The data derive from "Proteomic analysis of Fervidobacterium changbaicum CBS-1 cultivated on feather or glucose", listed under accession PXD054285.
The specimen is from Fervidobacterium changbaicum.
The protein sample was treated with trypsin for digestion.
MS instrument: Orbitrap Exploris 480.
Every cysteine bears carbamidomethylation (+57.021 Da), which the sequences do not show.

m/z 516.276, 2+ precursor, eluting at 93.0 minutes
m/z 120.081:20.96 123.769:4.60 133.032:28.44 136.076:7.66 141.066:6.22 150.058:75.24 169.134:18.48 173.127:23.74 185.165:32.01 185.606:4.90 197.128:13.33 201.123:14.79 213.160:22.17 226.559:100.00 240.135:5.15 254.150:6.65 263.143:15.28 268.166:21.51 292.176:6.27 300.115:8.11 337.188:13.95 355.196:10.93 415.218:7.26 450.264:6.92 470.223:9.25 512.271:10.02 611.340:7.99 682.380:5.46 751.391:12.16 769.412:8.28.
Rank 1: VLSDPVASLM
Certainty: 99%
Modified residues: none
Calculated monoisotopic mass: 1030.5369 Da
Backbone bonds with an ion: 7 of 9
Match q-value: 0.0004
Source protein: ABC transporter permease (CBS1_04830, A0ABX5QRX3)
Location: 462-471
Neutral mass: 1030.537 Da
Order taken from the database: V1-L2, S3-D4
Annotated peaks:
m/z 120.081:20.96 [n/a] 123.769:4.60 [n/a] 133.032:28.44 [n/a] 136.076:7.66 [n/a] 141.066:6.22 [n/a] 150.058:75.24 [y1] 169.134:18.48 [n/a] 173.127:23.74 [n/a] 185.165:32.01 [a2] 185.606:4.90 [n/a] 197.128:13.33 [n/a] 201.123:14.79 [n/a] 213.160:22.17 [b2] 226.559:100.00 [n/a] 240.135:5.15 [n/a] 254.150:6.65 [n/a] 263.143:15.28 [y2] 268.166:21.51 [PVA internal] 292.176:6.27 [n/a] 300.115:8.11 [n/a] 337.188:13.95 [n/a] 355.196:10.93 [PVAS internal] 415.218:7.26 [b4] 450.264:6.92 [n/a] 470.223:9.25 [n/a] 512.271:10.02 [b5] 611.340:7.99 [b6] 682.380:5.46 [b7] 751.391:12.16 [b8-H2O] 769.412:8.28 [b8].